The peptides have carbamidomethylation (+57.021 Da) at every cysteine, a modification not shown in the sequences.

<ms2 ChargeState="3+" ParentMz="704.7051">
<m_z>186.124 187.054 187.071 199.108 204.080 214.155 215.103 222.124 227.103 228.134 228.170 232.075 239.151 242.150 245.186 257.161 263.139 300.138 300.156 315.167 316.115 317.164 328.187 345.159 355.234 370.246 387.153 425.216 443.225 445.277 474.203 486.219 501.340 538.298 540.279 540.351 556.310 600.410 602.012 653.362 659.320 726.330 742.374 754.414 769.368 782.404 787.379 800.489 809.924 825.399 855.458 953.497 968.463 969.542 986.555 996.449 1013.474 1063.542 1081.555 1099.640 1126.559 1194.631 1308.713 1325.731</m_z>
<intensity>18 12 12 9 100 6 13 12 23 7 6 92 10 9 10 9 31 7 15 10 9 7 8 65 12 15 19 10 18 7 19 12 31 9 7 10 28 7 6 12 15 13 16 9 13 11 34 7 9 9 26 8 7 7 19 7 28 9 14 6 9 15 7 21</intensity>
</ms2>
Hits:
#1 CALEGKQPEIGEEAVKQLL, probability 0.99
Formula: C91H154N24O31S
Monoisotopic mass: 2111.0933 Da
Precursor error: +0.1 ppm
Explained intensity: 66%
Cleavages seen: 11 of 18
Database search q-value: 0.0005
Precursor neutral mass: 2111.093 Da
Stretches of unproven order: C1-A2, G5-K6, P8-E9, G11-E12, E13-A14, K16-Q17
What each peak is: int GK 186.124, int EG 187.071, int PE-CO 199.108, a2 204.080, int QL-CO 214.155, int PE 227.103, int VK 228.170, b2 232.075, int QL 242.150, y2 245.186, int KQ 257.161, int LEG 300.156, int EGK 315.167, int GEE 316.115, a3 317.164, b3 345.159, y3-H2O 355.234, int KQL 370.246, int GEEA 387.153, int EGKQ 443.225, b4 474.203, y4 501.340, y5 600.410, b6 659.320, b7-H2O 769.368, b7 787.379, y7 800.489, y9 986.555, b9-NH3 996.449, b9 1013.474, y10 1099.640, b10 1126.559, y12-NH3 1308.713, y12 1325.731

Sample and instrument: In terms of species, the sample is from Caenorhabditis elegans. The sample: strain: syp-4::ha(ie29); gfp::cosa-1(meIs8); genotype: HA-tagged SYP-4, GFP-tagged COSA-1; material: meiotic nuclei from germline; time: young adult (48 hours after L1); medium: peptone-enriched nematode growth medium with E. coli OP50; treatment: bait: anti-HA antibody (SYP-4::HA); extract: anti-HA immunoprecipitation, in-gel digestion. Cleaved with chymotrypsin.